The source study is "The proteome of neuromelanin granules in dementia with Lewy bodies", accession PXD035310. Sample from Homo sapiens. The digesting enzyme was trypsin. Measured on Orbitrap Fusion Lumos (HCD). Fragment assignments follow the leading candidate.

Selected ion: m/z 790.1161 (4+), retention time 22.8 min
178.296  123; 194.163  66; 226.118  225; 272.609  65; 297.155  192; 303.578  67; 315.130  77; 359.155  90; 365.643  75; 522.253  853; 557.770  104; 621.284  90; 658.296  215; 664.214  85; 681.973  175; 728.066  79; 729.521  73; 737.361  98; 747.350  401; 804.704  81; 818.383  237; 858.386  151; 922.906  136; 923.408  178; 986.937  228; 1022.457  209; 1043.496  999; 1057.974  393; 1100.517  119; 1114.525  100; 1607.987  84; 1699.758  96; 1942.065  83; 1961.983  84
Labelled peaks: nothing assigned
Best match: no peptide assigned